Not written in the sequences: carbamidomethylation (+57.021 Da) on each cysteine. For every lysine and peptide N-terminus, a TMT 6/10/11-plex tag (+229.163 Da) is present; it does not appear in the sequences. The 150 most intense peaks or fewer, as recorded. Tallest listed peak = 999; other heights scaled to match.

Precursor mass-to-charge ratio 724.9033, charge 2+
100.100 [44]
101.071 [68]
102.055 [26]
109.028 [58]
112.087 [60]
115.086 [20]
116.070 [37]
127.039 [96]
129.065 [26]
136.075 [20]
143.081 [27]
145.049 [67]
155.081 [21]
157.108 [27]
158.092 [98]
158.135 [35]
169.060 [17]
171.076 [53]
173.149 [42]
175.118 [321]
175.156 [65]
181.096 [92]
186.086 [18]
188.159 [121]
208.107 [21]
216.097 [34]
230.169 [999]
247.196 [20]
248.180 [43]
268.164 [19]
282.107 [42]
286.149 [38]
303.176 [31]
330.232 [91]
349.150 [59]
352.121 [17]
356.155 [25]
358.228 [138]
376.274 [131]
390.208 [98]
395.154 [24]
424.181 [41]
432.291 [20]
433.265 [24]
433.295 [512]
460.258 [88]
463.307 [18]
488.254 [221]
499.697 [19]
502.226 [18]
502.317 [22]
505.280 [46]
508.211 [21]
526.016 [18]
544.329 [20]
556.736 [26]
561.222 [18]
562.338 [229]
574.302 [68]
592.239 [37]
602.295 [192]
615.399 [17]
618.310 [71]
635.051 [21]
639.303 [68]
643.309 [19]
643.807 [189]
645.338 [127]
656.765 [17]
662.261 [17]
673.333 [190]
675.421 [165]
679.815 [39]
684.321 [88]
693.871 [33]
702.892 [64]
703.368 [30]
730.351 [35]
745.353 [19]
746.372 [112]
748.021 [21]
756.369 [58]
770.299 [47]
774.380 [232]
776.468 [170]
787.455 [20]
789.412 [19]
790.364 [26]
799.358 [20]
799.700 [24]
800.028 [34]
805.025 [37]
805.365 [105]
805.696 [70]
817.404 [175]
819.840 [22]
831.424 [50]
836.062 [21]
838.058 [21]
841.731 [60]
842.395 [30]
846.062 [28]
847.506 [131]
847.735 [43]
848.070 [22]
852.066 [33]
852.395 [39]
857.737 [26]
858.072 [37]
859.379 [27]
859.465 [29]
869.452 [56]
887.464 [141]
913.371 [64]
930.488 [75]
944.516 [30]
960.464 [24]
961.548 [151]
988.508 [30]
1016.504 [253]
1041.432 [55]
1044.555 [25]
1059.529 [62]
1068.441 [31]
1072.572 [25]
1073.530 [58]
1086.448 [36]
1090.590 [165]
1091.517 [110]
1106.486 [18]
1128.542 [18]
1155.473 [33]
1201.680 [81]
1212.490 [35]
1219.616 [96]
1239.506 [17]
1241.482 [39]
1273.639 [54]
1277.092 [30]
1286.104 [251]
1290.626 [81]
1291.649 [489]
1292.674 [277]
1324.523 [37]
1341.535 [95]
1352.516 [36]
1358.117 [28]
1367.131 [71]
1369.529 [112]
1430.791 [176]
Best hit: EENATLEGK 99%
PTMs: only the fixed ones; Calculated mass: 1447.7924 Da; Bonds covered: 8 of 8; Observed mass: 1447.792 Da; Stretches of unproven order: none
Fragment assignments:
m/z 102.055: imm(E)
m/z 230.169: whole tag
m/z 376.274: y1
m/z 433.295: y2
m/z 460.258: a2
m/z 488.254: b2
m/z 544.329: y3-H2O
m/z 562.338: y3
m/z 574.302: a3
m/z 602.295: b3
m/z 645.338: a4
m/z 673.333: b4
m/z 675.421: y4
m/z 756.369: b5-H2O
m/z 774.380: b5
m/z 776.468: y5
m/z 847.506: y6
m/z 859.465: a6
m/z 869.452: b6-H2O
m/z 887.464: b6
m/z 944.516: y7-NH3
m/z 961.548: y7
m/z 988.508: a7
m/z 1016.504: b7
m/z 1072.572: y8-H2O
m/z 1073.530: b8
m/z 1090.590: y8

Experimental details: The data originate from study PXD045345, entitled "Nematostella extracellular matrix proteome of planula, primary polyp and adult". The material is from Nematostella vectensis. The sample: material: decellularized mesoglea (extracellular matrix). The digestion used trypsin. Instrument for these spectra: Q Exactive.